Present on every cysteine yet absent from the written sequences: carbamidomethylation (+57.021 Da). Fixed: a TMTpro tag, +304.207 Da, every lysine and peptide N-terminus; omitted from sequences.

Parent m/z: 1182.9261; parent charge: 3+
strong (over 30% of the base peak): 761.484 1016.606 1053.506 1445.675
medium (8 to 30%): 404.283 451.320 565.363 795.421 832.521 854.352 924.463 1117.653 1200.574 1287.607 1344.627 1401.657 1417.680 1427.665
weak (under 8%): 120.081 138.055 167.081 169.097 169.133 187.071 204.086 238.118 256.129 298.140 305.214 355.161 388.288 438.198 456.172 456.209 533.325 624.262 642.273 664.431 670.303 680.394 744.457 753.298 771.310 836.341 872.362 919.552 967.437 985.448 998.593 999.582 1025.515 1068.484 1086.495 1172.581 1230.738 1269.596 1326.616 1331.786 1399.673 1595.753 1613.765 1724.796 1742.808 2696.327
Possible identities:
- VEFDEEFSGTPAEGTGEETLTPSAPVNK (prob. 99%)
Modified residues: only the fixed ones; Chemical formula: C143[13C]14H242N32[15N]4O56; Theoretical neutral mass: 3545.7546 Da; Mass error: +0.5 ppm; Explained intensity: 88%; Bond coverage: 22 of 27; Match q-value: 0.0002; Organism: Rattus norvegicus; Order not shown by the fragments: P11-A12, G14-E18
What each peak is: 120.081 = F immonium | 169.097 = internal PA | 187.071 = internal EG | 238.118 = internal GTP-H2O | 256.129 = internal GTP | 298.140 = internal PAE | 305.214 = cleaved tag | 355.161 = internal PAEG | 404.283 = b1 | 451.320 = y1 | 456.209 = internal PAEGT | 533.325 = b2 | 565.363 = y2 | 664.431 = y3 | 680.394 = b3 | 744.457 = y4-NH3 | 761.484 = y4 | 795.421 = b4 | 832.521 = y5 | 919.552 = y6 | 924.463 = b5 | 998.593 = y7-H2O | 999.582 = y7-NH3 | 1016.606 = y7 | 1025.515 = a6 | 1053.506 = b6 | 1117.653 = y8 | 1172.581 = a7 | 1200.574 = b7 | 1230.738 = y9 | 1269.596 = b8-H2O | 1287.607 = b8 | 1326.616 = b9-H2O | 1331.786 = y10 | 1344.627 = b9 | 1417.680 = a10 | 1427.665 = b10-H2O | 1445.675 = b10 | 1595.753 = b12-H2O | 1613.765 = b12 | 1724.796 = b13-H2O | 1742.808 = b13

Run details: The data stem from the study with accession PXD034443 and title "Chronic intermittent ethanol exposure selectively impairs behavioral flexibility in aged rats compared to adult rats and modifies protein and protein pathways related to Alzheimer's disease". The sample is from Rattus norvegicus. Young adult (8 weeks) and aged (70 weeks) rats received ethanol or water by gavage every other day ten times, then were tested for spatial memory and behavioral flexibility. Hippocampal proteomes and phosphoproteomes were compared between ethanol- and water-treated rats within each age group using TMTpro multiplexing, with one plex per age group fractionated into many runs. Proteins were subjected to digestion with trypsin. Measurements were performed with Q Exactive HF as the instrument.